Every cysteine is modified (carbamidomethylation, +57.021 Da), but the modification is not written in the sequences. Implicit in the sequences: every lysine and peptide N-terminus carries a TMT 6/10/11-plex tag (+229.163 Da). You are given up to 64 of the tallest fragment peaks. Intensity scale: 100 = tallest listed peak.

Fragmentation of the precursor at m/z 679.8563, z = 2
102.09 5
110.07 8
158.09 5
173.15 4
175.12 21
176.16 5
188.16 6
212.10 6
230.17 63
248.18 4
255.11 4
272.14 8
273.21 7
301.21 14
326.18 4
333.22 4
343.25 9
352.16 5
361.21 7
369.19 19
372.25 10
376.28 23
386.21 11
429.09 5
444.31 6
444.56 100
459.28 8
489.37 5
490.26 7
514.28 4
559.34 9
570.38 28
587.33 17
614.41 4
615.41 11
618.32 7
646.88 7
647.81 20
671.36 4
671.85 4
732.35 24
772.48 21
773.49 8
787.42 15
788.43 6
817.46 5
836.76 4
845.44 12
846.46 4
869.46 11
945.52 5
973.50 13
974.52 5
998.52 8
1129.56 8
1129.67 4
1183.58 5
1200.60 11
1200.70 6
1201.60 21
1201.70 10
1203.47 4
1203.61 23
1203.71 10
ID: MEGANIQPNR
ID confidence: very high
Alternatives: none
Modified residues: only the fixed ones
Molecular formula: C53[13C]4H96N17[15N]O18S
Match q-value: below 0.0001
From protein: Leucine-rich PPR motif-containing protein, mitochondrial (Lrpprc, Q5SGE0)
Protein positions: 187-196
Peaks accounted for: 158.09: y1-NH3; 175.12: y1; 230.17: whole tag; 272.14: y2-NH3; 333.22: a1; 361.21: b1; 369.19: y3-NH3; 386.21: y3; 490.26: b2; 514.28: y4; 618.32: b4; 732.35: b5; 845.44: b6; 869.46: y8; 973.50: b7; 998.52: y9

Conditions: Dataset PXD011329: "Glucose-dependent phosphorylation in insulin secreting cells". The sample was sourced from Rattus norvegicus. Cleavage enzyme: trypsin. The instrument used was LTQ Orbitrap Elite.